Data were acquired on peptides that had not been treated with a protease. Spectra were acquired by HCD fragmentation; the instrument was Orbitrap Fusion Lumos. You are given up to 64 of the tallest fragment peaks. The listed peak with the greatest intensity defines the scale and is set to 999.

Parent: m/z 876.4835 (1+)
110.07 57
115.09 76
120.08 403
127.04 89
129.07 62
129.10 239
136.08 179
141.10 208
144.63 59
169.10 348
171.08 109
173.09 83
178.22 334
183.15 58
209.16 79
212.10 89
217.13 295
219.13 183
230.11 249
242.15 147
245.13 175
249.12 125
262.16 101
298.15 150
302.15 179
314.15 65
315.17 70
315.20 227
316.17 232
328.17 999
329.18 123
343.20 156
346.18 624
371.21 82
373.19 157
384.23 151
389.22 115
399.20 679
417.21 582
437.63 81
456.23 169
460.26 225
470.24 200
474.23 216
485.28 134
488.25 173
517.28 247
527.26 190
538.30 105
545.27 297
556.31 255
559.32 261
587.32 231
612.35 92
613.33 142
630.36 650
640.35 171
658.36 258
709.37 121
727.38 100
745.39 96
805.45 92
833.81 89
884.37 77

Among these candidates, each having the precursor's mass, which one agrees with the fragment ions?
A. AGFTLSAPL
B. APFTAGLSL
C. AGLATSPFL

Answer: B

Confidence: confident
Peaks accounted for: 328.17 (internal PFT-H2O); 399.20 (b(4)-H2O+); 630.36 (a(7)+); 346.18 (internal PFT); 417.21 (b(4)+); 120.08 (imm F); 169.10 (b(2)+); 545.27 (b(6)+); 658.36 (b(7)+); 230.11 (internal TAG); 517.28 (a(6)+); 316.17 (b(3)+); 587.32 (internal PFTAGL); 460.26 (a(5)+); 474.23 (internal PFTAG); 141.10 (a(2)+); 470.24 (b(5)-H2O+); 527.26 (b(6)-H2O+); 219.13 (y(2)+); 488.25 (b(5)+); 640.35 (b(7)-H2O+); 343.20 (internal TAGL); 242.15 (internal AGL); 329.18 (internal AGLS); 389.22 (a(4)+); 727.38 (b(8)-H2O+); 745.39 (b(8)+); 805.45 (y(8)+); 212.10 (internal TAG-H2O)